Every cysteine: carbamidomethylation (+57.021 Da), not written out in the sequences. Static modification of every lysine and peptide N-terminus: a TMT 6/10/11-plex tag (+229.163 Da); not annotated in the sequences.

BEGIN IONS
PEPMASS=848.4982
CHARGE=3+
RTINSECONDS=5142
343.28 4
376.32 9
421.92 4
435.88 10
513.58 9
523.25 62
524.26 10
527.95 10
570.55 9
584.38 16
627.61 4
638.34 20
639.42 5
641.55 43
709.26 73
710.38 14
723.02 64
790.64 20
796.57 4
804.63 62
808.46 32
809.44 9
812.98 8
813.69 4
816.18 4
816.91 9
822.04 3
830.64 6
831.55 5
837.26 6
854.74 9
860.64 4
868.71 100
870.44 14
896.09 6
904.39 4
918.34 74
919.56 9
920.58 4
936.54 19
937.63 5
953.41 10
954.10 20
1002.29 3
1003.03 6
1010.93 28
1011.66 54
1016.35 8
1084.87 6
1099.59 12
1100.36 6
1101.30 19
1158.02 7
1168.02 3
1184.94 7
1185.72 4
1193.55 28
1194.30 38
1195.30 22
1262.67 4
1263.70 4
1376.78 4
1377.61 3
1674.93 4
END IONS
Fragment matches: y1 +K 376.32, y2 +F 523.25, y3 +D 638.34, y4 +A 709.26, y5 +V 808.46, y6 +Q 936.54, y7 +Y 1099.59, y8 +Y 1262.67, y9 +N 1376.78, y15 2+ 1101.30, b1 +L 343.28, b4 2+ +GIK 435.88, b6 2+ +PS 527.95, b7 2+ +I 584.38, b8 2+ +N 641.55, b9 2+ +Y 723.02, b10 2+ +Y 804.63, b11 2+ +Q 868.71, b12 2+ +V 918.34, b13 2+ +A 953.41, b14 2+ +D 1010.93, b15 2+ +F 1084.87, y2 isotope 524.26, y3 isotope 639.42, y4 isotope 710.38, y5 isotope 809.44, y6 isotope 937.63, y8 isotope 1263.70, y9 isotope 1377.61
Plausible peptides:
1) LGIKPSINYYQVADFK: 99%
Chemical formula: C112[13C]12H194N23[15N]3O30; Calculated monoisotopic mass: 2542.4768 Da; Intensity explained: 67%; Bonds covered: 12 of 15; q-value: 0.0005; Organism: Homo sapiens

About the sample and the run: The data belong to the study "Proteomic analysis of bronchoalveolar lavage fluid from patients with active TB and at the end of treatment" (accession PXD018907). Material from Homo sapiens was analysed. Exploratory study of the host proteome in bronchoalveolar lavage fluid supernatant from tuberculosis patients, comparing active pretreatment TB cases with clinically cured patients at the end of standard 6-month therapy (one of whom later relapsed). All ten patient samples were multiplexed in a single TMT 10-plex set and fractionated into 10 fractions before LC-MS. Experimental condition: material: bronchoalveolar lavage fluid supernatant; mixed groups: active TB pretreatment and end of treatment in one TMT set; extract: albumin and IgG depleted, C18 StageTip fractionated peptides; fraction: fraction 9. Protein cleavage by trypsin. Run on Orbitrap Fusion Lumos, fragmented with CID. Fragment tolerance: 0.5 m/z.